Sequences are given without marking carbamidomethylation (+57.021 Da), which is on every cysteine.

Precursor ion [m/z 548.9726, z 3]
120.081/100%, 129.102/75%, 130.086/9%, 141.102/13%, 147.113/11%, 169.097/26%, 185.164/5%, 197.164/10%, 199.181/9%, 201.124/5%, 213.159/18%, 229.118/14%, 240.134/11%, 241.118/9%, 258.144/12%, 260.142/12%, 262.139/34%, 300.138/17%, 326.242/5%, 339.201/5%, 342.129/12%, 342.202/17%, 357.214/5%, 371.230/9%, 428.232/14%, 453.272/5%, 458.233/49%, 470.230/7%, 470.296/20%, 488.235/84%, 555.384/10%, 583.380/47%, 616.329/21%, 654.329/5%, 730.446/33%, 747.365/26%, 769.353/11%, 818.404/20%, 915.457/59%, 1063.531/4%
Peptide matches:
#1 KEVLLFPAMKPEDK | 99%
Molecular formula: C76H125N17O21S
Theoretical neutral mass: 1643.8957 Da
Bonds covered: 11 of 13
Protein: Lysine--tRNA ligase (KARS1, Q15046)
Taxon: Homo sapiens
Neutral mass: 1643.896 Da
Order not shown by the fragments: K1-E2, P11-E12
Fragment ions:
imm. F: 120.081
y1-H2O: 129.102
y1-NH3: 130.086
PA-CO internal: 141.102
y1: 147.113
PA internal: 169.097
VL-CO internal: 185.164
EV-CO internal: 201.124
VL internal: 213.159
EV internal: 229.118
b2-H2O: 240.134
b2-NH3: 241.118
b2: 258.144
MK internal: 260.142
y2: 262.139
PAM internal: 300.138
VLL internal: 326.242
b3-H2O: 339.201
PED internal: 342.129
EVL internal: 342.202
b3: 357.214
PAMK internal: 428.232
b4-NH3: 453.272
y8++: 458.233
b4: 470.296
y4: 488.235
a5: 555.384
b5: 583.380
y5: 616.329
PAMKPE internal: 654.329
b6: 730.446
y6: 747.365
y7: 818.404
y8: 915.457

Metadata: The material is from Homo sapiens. MS2 fragmentation method: HCD.